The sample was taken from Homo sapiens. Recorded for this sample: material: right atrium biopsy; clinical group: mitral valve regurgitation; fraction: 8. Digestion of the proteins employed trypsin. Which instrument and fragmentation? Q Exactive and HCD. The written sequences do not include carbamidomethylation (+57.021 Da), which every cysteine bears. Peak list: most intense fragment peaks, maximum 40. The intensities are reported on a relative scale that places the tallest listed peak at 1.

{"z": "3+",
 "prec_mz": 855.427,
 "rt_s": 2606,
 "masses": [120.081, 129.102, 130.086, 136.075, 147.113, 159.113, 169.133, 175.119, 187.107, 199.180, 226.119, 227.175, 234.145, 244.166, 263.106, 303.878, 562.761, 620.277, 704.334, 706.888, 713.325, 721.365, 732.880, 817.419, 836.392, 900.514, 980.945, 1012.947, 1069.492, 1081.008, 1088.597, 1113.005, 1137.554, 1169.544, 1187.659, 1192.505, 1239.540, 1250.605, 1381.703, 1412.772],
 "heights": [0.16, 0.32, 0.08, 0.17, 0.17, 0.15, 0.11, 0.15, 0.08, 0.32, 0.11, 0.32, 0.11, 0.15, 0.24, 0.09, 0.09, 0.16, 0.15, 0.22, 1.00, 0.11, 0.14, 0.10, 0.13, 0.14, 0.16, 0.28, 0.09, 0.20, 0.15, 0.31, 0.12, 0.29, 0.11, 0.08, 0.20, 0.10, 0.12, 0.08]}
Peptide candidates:
1. LLISLSQGN[+0.9840]RDESTNVDM[+15.9949]SLAQR: tentative
2. LLISLSQGNRDESTN[+0.9840]VDM[+15.9949]SLAQR: speculative
3. LLISLSQ[+0.9840]GNRDESTNVDM[+15.9949]SLAQR: speculative
Same sequence; the site is what is uncertain.
Protein: Annexin A11 (ANXA11, P50995) | Location: 337-359
Fragment matches for the first candidate:
199.180 → a2+
227.175 → b2+
1113.005 → y20++
1169.544 → y21++
1012.947 → y18++
1081.008 → y20-CH4SO++
980.945 → y18-CH4SO++
704.334 → y6-NH3+
175.119 → y1+
836.392 → y7+
1137.554 → y21-CH4SO++
721.365 → y6+
1069.492 → y19++